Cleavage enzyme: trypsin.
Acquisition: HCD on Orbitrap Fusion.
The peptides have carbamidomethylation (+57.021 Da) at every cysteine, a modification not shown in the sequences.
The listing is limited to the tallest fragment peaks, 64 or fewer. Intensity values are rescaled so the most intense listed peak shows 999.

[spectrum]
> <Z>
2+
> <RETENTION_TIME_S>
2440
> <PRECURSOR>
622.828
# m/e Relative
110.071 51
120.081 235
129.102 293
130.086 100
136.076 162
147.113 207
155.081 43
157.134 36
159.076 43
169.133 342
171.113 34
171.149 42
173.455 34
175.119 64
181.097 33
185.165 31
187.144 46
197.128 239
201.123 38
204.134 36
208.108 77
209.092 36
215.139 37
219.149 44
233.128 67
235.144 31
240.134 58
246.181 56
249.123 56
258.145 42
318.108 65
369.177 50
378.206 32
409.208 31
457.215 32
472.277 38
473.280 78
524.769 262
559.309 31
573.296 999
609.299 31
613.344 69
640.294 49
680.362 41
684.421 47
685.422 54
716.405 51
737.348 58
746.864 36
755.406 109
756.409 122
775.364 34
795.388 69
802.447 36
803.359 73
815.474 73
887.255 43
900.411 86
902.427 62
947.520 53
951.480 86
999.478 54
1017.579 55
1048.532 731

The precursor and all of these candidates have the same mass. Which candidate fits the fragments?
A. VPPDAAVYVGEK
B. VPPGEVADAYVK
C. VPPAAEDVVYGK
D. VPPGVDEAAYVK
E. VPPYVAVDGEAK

VPPGVDEAAYVK, candidate D. The number of matched b and y ions is 7 for A, 8 for B, 8 for C, 10 for D and 6 for E.

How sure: confident
Matched peaks:
y(11)++	573.296
y(10)+	1048.532
a(2)+	169.133
y(1)-H2O+	129.102
y(10)++	524.769
b(2)+	197.128
y(1)+	147.113
imm Y	136.076
y(1)-NH3+	130.086
y(9)+	951.480
y(7)+	795.388
y(2)+	246.181
b(10)+	999.478
internal PGVD	369.177
internal PG	155.081
y(6)+	680.362